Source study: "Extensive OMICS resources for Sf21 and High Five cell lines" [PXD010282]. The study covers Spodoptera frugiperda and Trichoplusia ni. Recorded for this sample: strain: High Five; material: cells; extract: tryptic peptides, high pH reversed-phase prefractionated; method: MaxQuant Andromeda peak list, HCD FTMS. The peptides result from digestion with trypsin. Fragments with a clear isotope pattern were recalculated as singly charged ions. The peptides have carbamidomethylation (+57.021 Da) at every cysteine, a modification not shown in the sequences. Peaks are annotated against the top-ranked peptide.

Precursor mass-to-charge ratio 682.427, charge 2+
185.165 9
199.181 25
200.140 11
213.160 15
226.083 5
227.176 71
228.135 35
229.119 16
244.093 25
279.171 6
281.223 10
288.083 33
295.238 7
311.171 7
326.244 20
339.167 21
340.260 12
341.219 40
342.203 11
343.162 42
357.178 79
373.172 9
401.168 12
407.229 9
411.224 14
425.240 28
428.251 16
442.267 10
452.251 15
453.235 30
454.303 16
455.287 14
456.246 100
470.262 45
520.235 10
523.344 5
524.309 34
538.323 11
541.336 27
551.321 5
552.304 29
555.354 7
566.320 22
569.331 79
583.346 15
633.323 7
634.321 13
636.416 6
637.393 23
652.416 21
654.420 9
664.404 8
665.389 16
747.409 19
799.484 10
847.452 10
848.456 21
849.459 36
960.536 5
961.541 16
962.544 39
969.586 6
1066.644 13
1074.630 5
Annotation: 652.416 (y6); 799.484 (y7); 969.586 (y9); 1066.644 (y10); 227.176 (b2); 199.181 (a2)
Top candidate: LLAPGLFPPAVIR
Match probability: 90%
Runners-up: -
Modifications: none | Theoretical neutral mass: 1362.8387 Da | Bond coverage: 5 of 12 | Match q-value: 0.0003 | Source protein: Nuclear pore complex protein Nup160 (LOC113501404, A0A7E5WC87) | Organism: Trichoplusia ni | Measured neutral mass: 1362.839 Da